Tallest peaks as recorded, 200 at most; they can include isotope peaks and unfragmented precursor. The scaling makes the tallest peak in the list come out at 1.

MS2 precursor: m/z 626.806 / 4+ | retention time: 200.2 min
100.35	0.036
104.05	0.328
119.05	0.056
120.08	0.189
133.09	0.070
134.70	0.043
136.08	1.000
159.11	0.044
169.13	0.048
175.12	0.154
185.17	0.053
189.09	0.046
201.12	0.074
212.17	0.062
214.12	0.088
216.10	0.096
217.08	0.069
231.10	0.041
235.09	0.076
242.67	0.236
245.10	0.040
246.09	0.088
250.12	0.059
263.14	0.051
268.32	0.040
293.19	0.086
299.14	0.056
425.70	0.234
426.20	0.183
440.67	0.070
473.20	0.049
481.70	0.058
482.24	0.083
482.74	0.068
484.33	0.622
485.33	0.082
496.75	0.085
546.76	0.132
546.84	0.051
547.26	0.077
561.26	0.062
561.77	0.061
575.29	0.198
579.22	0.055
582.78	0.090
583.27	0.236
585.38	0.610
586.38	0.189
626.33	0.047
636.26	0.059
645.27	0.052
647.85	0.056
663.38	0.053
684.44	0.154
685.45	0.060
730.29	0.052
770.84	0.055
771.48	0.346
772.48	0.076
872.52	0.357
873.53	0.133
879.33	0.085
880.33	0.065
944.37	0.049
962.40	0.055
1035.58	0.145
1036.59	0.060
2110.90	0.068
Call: MNTEEAANTMVNYYTSVTPVLR
Probability correct: 90%
Modified residues: none; Calculated mass: 2503.1723 Da; Bond coverage: 8 of 21; Source protein: Polypyrimidine tract-binding protein 1 (PTBP1, P26599); Position in protein: 101-122; Precursor neutral mass: 2503.195 Da
Fragment annotation:
m/z 136.08: Imm-Y
m/z 484.33: y4
m/z 585.38: y5
m/z 872.52: y8
m/z 771.48: y7
m/z 104.05: Imm-M
m/z 242.67: y4++
m/z 586.38: y5 13C
m/z 175.12: y1
m/z 684.44: y6
m/z 873.53: y8 13C
m/z 216.10: internal-NT
m/z 214.12: internal-VN
m/z 246.09: b2
m/z 293.19: y5++
m/z 485.33: y4 13C
m/z 772.48: y7 13C
m/z 201.12: internal-VT
m/z 685.45: y6 13C
m/z 647.85: y11-H2O++
m/z 962.40: b9
m/z 189.09: internal-TS
m/z 231.10: internal-TE

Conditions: Organism(s): Homo sapiens. Sample details: method: Q Exactive, LC-MS/MS. These are HCD spectra.